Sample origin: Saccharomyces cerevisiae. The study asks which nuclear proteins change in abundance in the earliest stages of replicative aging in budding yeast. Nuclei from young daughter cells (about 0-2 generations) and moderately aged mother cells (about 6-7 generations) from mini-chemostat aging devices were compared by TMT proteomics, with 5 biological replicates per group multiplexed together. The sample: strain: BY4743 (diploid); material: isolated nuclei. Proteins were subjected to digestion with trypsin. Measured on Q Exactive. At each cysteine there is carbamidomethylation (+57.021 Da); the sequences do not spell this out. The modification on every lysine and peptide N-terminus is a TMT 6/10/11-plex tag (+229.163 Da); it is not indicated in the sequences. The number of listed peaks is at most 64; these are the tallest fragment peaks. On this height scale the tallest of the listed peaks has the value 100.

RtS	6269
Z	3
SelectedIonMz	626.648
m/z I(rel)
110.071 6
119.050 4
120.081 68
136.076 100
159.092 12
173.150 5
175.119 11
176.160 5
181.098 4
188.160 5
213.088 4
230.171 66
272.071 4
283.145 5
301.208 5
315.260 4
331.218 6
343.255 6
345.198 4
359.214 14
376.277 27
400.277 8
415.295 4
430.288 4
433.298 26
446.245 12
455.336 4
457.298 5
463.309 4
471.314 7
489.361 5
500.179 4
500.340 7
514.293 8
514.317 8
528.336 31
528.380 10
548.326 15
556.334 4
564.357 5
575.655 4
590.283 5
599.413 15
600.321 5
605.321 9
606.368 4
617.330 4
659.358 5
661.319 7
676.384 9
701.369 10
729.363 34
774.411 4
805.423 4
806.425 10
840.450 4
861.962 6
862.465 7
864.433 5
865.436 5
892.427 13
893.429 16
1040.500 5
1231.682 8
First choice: ESPGEYFYQDGK
Confidence in the match: almost certain, 99%
Runners-up: -
Modified residues: only the fixed ones
Elemental formula: C80[13C]8H126N16[15N]2O27
Calculated monoisotopic mass: 1876.9249 Da
Explained intensity: 57%
Bonds covered: 9 of 11
Neutral mass: 1876.922 Da
Peptide ends: one end was not made by the enzyme
Order not shown by the fragments: P3-G4, F7-Y8
Peak identities:
376.277 → y1
433.298 → y2
548.326 → y3
676.384 → y4
359.214 → b1
446.245 → b2
600.321 → b4
729.363 → b5
892.427 → b6
659.358 → y4-NH3
331.218 → a1
701.369 → a5
864.433 → a6
120.081 → immonium F
136.076 → immonium Y
230.171 → cleaved tag
865.436 → a6 iso1